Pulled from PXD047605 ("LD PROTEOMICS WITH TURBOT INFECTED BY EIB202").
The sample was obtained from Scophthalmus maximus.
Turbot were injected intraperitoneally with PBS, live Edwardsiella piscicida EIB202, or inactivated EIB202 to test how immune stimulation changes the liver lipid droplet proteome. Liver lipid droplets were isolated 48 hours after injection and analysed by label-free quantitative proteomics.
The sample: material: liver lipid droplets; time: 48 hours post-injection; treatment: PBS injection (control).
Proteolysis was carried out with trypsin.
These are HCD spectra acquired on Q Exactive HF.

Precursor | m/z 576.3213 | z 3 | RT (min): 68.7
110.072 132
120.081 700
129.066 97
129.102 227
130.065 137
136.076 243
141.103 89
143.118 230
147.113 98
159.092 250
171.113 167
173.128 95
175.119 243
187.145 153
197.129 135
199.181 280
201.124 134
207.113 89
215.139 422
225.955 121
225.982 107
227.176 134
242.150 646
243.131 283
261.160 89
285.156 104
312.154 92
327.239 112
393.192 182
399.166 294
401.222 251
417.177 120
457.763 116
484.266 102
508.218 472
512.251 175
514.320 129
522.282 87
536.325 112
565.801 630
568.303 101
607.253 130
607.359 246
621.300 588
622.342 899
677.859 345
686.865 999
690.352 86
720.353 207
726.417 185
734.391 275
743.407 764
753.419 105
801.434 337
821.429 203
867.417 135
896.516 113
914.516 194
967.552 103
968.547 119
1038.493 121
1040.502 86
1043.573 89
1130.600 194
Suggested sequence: AGLLELSELH[Carbamidomethyl]AFTLR
Est. probability: 0.90
Molecular formula: C78H127N21O23
Error: +0.4 ppm
Share of listed intensity explained: 62%
Observed mass: 1725.942 Da
Order not shown by the fragments: A1-G2, F12-L14
Fragment ions:
ion	m/z
y1	175.119
y4	536.325
y5	607.359
y6	801.434
y6^2	401.222
y7	914.516
y7^2	457.763
y8	1043.573
y8^2	522.282
y9	1130.600
y9^2	565.801
y10^2	622.342
y11^2	686.865
y12^2	743.407
b2	129.066
b3	242.150
y7-H2O	896.516
y11-H2O^2	677.859
y12-H2O^2	734.391
internal GL-CO	143.118
internal GL	171.113
internal LS-CO	173.128
internal TL-CO	187.145
internal TL-H2O	197.129
internal LL-CO	199.181
internal LS	201.124
internal TL	215.139
internal LL	227.176
Imm-H	110.072
Imm-F	120.081